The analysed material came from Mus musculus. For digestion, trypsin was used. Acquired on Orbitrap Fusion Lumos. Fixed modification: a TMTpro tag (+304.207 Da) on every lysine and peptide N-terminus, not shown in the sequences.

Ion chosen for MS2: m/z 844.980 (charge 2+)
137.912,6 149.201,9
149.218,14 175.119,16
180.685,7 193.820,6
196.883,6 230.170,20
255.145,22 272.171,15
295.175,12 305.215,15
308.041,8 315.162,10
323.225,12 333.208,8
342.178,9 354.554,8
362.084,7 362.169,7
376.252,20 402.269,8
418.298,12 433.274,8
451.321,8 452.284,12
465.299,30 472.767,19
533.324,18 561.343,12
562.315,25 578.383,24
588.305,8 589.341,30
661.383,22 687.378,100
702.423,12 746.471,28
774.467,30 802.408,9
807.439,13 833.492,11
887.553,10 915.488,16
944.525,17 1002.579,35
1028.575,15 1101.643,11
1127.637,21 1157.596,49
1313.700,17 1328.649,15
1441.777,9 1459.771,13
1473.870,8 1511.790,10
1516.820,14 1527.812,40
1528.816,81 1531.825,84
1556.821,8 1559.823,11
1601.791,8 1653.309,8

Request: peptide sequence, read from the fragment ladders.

The neutral mass calculated from the precursor m/z 844.980 and charge 2+ is 1687.945 Da.

y series, reading in from the C-terminus, initial value water plus a proton (19.018):
y1 175.119: +156.101 = R
y2 272.171: +97.052 = P
y(n) 588.305: +316.134 = unidentified residues
y(n) 687.378: +99.073 = V
y(n) 802.408: +115.030 = D
y(n) 915.488: +113.080 = L/I
y(n) 1028.575: +113.087 = L/I
y(n) 1127.637: +99.062 = V
y(n) 1313.700: +186.063 = a gap that could be W, or A + D, or E + G
Intact peptide (MH+) less the final y ion: 375.25 = A with the terminal +304.21

In the b series, reading runs from the N-terminus and begins at a proton (1.007):
b1 376.252: +375.245 = A with the terminal +304.21
b2 433.274: +57.022 = G
b3 562.315: +129.041 = E
b4 661.383: +99.068 = V
b5 774.467: +113.084 = L/I
b6 887.553: +113.086 = L/I
b7 1002.579: +115.026 = D
b8 1101.643: +99.064 = V

Partial sequence: AGEVLLDV(316.134 Da)PR. Mass does not tell L from I, so L stands for either.

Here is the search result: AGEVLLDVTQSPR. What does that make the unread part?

TQS accounts for the 316.134 gap (calc. 316.138).
Calculated mass 1687.943 Da; observed 1687.945 Da.

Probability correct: 0.99
Peak labels:
- y1, 175.119
- y2, 272.171
- y5, 588.305
- y6, 687.378
- y7, 802.408
- y8, 915.488
- y9, 1028.575
- y10, 1127.637
- y12, 1313.700
- b1, 376.252
- b2, 433.274
- b3, 562.315
- b4, 661.383
- b5, 774.467
- b6, 887.553
- b7, 1002.579
- b8, 1101.643
- y2-NH3, 255.145
- y3-NH3, 342.178
- a5, 746.471
- tag ion, 305.215